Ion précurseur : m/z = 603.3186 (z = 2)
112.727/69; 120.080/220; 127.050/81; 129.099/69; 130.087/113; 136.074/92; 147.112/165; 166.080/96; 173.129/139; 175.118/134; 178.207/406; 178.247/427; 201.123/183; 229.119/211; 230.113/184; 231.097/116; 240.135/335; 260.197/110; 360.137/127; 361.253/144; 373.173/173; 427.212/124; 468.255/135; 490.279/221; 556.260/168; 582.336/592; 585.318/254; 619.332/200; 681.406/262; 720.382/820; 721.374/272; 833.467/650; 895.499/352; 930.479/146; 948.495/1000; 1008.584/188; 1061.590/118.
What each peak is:
  147.112 y1
  260.197 y2
  619.332 y5
  720.382 y6
  833.467 y7
  948.495 y8
  1061.590 y9
  373.173 b4
  130.087 y1-NH3
  930.479 y8-H2O
  127.050 b2-H2O
  240.135 b3-H2O
  173.129 SL-CO internal
  201.123 SL internal
  229.119 LD internal
  231.097 TE internal
Peptide call: GSLDLTEETIK [99%]
PTMs: none
Precursor mass error: +3.3 ppm
Share of listed intensity explained: 50%
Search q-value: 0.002
Source protein: Uncharacterized protein (I4F81_004988, A0ACC3BWJ5)
Protein positions: 4-14

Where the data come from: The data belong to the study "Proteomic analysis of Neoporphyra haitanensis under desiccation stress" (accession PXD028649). Sample from Pyropia haitanensis. Conditions of this sample: material: thalli; treatment: desiccation to 5% relative water content. Digestion protease: trypsin. How were the spectra acquired? On Orbitrap Fusion Lumos, using HCD.